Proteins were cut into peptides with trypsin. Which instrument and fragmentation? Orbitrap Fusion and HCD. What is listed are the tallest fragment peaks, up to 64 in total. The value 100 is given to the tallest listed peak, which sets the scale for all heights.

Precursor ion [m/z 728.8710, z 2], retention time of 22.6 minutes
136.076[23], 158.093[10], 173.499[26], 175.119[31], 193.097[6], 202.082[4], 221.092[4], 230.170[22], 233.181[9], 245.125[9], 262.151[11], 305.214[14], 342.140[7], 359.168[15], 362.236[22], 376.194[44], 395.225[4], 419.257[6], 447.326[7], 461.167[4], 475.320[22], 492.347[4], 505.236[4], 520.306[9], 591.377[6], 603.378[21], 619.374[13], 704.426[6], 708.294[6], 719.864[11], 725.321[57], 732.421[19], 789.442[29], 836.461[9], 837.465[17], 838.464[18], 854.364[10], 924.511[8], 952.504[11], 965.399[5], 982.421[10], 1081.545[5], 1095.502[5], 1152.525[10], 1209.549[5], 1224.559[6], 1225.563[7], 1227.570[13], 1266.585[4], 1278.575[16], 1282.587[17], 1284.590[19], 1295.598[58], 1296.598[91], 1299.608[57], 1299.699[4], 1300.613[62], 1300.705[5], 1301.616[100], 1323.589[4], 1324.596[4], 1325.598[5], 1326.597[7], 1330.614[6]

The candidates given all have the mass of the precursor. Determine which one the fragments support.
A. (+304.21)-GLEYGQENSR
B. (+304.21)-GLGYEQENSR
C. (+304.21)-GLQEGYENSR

Best fit: C
Matched b and y ions by option: 10 for A, 10 for B and 15 for C.

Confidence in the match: confident, 99%
Labelled peaks: y1 at 175.119, y2 at 262.151, y3 at 376.194, y4 at 505.236, y6 at 725.321, y7 at 854.364, y8 at 982.421, y9 at 1095.502, b1 at 362.236, b2 at 475.320, b3 at 603.378, b4 at 732.421, b5 at 789.442, b6 at 952.504, b7 at 1081.545, y1-NH3 at 158.093, y2-NH3 at 245.125, y3-NH3 at 359.168, y6-NH3 at 708.294, y8-NH3 at 965.399, a2 at 447.326, a4 at 704.426, a6 at 924.511, precursor-H2O^2 at 719.864, imm(Y) at 136.076, tag ion at 305.214